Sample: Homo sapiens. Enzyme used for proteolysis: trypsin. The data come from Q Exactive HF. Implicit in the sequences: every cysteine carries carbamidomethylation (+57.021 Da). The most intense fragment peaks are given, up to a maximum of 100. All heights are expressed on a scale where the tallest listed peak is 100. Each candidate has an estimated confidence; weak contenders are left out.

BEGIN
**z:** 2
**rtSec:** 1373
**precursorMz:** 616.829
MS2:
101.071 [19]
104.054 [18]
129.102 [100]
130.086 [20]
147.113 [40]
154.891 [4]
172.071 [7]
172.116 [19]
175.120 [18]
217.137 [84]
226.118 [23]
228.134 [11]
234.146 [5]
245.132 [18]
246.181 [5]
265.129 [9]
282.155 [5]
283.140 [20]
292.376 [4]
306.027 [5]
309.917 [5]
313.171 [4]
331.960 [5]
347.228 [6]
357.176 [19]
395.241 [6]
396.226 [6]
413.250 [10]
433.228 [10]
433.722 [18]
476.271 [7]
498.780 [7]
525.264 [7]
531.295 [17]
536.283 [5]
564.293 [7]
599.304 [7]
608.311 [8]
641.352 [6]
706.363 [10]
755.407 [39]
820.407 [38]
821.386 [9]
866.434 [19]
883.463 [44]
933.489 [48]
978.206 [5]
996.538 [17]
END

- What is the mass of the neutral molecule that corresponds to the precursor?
  (m/z − 1.00728) × 2 = 1231.643 Da.

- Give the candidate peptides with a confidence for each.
  GNKLNTEETVK - very high

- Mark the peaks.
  {"129.102": "y(1)-H2O", "130.086": "y(1)-NH3", "147.113": "y(1)", "172.071": "b(2)", "246.181": "y(2)", "282.155": "b(3)-H2O", "283.140": "b(3)-NH3", "347.228": "y(3)", "395.241": "b(4)-H2O", "396.226": "b(4)-NH3", "413.250": "b(4)", "476.271": "y(4)", "531.295": "y(9)^2", "608.311": "precursor-NH3^2", "706.363": "y(6)", "820.407": "y(7)", "933.489": "y(8)"}

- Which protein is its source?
  Phosphatidylinositol 4,5-bisphosphate 3-kinase catalytic subunit beta isoform (PIK3CB, P42338), residues 340 to 350.

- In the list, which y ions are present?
  y1, y2, y3, y4, y6, y7, y8 and y9.

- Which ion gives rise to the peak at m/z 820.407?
  Ion y(7) is the peak at m/z 820.407: the last 7 residues (NTEETVK), charge 1+.

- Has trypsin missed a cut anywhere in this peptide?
  After K3; 1 in total.